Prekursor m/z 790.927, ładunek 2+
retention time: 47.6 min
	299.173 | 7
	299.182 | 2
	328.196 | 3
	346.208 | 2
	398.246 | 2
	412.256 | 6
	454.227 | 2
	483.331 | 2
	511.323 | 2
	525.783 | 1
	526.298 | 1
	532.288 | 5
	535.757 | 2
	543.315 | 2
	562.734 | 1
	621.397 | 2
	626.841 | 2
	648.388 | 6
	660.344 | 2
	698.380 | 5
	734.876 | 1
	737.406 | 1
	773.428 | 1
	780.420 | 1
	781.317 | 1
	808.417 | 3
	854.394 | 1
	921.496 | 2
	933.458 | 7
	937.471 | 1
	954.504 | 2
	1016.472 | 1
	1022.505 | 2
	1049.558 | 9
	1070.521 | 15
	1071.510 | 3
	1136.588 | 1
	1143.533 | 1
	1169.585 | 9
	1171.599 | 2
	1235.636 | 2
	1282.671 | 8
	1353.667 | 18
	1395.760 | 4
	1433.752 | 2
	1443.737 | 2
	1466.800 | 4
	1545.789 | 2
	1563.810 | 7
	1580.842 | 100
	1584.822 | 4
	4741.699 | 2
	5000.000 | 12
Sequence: NALLVHC[Carbamidomethyl]LQWQAK (99%)
Calculated monoisotopic mass: 1579.8293 Da
Share of listed intensity explained: 72%
Bonds covered: 10 of 12
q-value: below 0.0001
Observed mass: 1579.839 Da
Order taken from the database: Q11-K13
Assigned peaks: 299.173 (b3), 328.196 (y3-H2O), 346.208 (y3), 412.256 (b4), 483.331 (a5), 511.323 (b5), 532.288 (y4), 535.757 (y8(2+)), 648.388 (b6), 660.344 (y5), 698.380 (y11(2+)), 773.428 (y6), 780.420 (a7), 808.417 (b7), 921.496 (b8), 933.458 (y7), 1049.558 (b9), 1070.521 (y8), 1169.585 (y9), 1235.636 (b10), 1282.671 (y10), 1395.760 (y11), 1466.800 (y12), 1580.842 (parent)

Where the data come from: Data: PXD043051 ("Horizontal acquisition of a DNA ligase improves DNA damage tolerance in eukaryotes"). Biological source: Adineta vaga. The sample: material: whole animal soluble protein extract. The digest was prepared with trypsin. MS/MS acquired on timsTOF Pro.